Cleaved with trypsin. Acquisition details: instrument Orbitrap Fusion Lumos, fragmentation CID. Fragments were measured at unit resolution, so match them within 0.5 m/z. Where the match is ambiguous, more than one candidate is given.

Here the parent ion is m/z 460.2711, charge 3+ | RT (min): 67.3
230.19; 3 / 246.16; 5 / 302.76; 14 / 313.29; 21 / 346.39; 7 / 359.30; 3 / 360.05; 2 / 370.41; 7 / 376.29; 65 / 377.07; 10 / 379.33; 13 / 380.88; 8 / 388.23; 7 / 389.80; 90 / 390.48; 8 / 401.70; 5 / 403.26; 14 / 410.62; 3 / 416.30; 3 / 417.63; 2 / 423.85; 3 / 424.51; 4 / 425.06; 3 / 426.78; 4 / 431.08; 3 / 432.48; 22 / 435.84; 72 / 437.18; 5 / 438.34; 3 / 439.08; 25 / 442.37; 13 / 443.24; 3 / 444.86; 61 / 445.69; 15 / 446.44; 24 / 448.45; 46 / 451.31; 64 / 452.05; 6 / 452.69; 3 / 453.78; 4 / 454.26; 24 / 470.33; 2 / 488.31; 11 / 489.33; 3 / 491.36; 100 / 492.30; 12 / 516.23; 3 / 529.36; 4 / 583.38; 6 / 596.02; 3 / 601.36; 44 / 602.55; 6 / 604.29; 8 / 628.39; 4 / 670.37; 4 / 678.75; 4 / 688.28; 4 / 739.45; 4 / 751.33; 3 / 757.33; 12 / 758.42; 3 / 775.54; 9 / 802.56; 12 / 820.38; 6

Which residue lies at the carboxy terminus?
Lysine, K.

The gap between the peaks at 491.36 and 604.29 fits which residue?
A difference of 112.93 is observed; it matches leucine or isoleucine (L/I), residue mass 113.08.

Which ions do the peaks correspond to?
- y1, 376.29
- y2, 491.36
- y3, 604.29
- y3^2, 302.76
- y5^2, 389.80
- y6^2, 446.44
- y9^2, 596.02
- b5, 488.31
- b6, 601.36
- b8, 775.54
- b8^2, 388.23
- b9^2, 444.86
- y1-NH3, 359.30
- y5-H2O^2, 380.88
- b5-H2O, 470.33
- b6-H2O, 583.38
- b7-H2O, 670.37
- b8-H2O^2, 379.33
- b9-H2O^2, 435.84
- p-H2O^3, 454.26
- b5 13C, 489.33
- y2 13C, 492.30
- b6 13C, 602.55

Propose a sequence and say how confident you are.
TSSLVISSLDK[TMT6plex]
How sure: 99%

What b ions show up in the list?
b5, b6, b8 and b9.

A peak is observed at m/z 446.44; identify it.
The peak at m/z 446.44 comes from y6^2, that is, the last 6 residues (ISSLDK), charge 2+.

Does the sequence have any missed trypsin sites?
It has none.

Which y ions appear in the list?
y1, y2, y3, y5, y6 and y9.